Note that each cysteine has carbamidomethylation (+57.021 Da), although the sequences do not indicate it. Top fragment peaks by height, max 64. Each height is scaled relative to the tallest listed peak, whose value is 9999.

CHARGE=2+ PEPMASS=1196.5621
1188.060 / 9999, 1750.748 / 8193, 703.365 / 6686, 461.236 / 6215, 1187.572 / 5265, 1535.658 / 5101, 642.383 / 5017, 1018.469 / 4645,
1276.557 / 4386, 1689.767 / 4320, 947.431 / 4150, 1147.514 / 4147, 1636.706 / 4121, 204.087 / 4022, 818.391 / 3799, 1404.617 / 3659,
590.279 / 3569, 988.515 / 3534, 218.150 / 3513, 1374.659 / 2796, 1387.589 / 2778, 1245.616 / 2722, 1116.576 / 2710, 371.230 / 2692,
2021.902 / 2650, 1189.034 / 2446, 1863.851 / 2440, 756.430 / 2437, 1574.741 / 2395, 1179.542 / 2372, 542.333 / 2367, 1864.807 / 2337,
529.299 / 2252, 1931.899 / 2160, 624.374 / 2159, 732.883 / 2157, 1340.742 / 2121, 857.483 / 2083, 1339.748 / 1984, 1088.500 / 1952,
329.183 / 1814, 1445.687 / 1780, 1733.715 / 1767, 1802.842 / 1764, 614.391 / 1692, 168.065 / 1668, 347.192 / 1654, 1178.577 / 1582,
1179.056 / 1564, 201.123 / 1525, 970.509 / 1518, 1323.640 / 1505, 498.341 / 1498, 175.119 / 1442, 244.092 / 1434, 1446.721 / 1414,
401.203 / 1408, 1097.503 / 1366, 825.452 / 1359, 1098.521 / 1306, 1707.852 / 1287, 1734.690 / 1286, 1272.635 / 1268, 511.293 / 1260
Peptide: KLEGTINTMQEEAEDLENEAK
Estimated probability: 99%
Competing matches: none
Molecular formula: C98H162N26O41S
Intensity explained: 73%
Backbone bonds with an ion: 16 of 20
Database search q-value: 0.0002
Measured neutral mass: 2391.110 Da
Order not fixed by the main ion series: K1-E3, G4-T5, A20-K21
Fragment ions: 201.12 y2-NH3+ | 218.15 y2+ | 244.09 internal EN | 329.18 y3-H2O+ | 347.19 y3+ | 371.23 b3+ | 401.20 internal LEGT | 461.24 y4+ | 511.29 b5-H2O+ | 529.30 b5+ | 590.28 y5+ | 614.39 a6+ | 624.37 b6-H2O+ | 642.38 b6+ | 703.37 y6+ | 756.43 b7+ | 818.39 y7+ | 857.48 b8+ | 947.43 y8+ | 970.51 b9-H2O+ | 988.52 b9+ | 1018.47 y9+ | 1116.58 b10+ | 1147.51 y10+ | 1188.06 prec-NH3++ | 1245.62 b11+ | 1276.56 y11+ | 1374.66 b12+ | 1387.59 y12-NH3+ | 1404.62 y12+ | 1445.69 b13+ | 1535.66 y13+ | 1574.74 b14+ | 1636.71 y14+ | 1689.77 b15+ | 1733.72 y15-NH3+ | 1750.75 y15+ | 1802.84 b16+ | 1931.90 b17+ | 2021.90 y18+

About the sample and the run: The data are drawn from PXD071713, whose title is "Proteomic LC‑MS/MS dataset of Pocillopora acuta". The sample material stems from Pocillopora acuta. The sample: material: whole larvae (pool of 10); time: planula larva. The protein sample was treated with trypsin for digestion. Tandem mass spectra were obtained on Q Exactive HF by means of HCD fragmentation.